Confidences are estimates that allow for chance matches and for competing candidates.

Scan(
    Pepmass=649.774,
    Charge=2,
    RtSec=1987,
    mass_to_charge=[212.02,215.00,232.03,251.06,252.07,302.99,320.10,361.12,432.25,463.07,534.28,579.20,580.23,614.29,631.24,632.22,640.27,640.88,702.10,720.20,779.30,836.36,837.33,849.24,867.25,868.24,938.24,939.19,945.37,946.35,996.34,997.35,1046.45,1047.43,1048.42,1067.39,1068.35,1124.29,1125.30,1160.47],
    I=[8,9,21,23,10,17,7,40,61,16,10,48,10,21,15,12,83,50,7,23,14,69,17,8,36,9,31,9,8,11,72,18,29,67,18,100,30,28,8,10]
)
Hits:
1. AC[+57.0215]AC[+57.0215]GEAFAWR, probability 99%
Modifications: carbamidomethylation on C2 and carbamidomethylation on C4 | Calculated monoisotopic mass: 1297.5332 Da | Share of listed intensity explained: 72% | Cleavages seen: 9 of 10 | Precursor neutral mass: 1297.533 Da | Residues whose order the peaks leave open: E6-A7
Peaks accounted for:
  1067.39 y9
  996.34 y8
  836.36 y7
  432.25 y3
  640.88 prec-H2O^2+
  579.20 y4
  361.12 y2
  867.25 b8
  938.24 b9
  1068.35 y9 isotope
  1124.29 b10
  720.20 b7
  614.29 y10^2+
  232.03 b2
  997.35 y8 isotope
  837.33 y7 isotope
  302.99 b3
  463.07 b4
  779.30 y6
  534.28 y9^2+
  580.23 y4 isotope
  215.00 b2-NH3
  939.19 b9 isotope
  868.24 b8 isotope
  1125.30 b10 isotope
  849.24 b8-H2O
  702.10 b7-H2O

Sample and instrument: Sample details: run type: standard; material: synthetic tryptic peptide pool. Mass spectrometer: Orbitrap Fusion ETD. Fragmentation method: CID. Fragments were measured at unit resolution, so match them within 0.5 m/z. Source: synthetic peptides.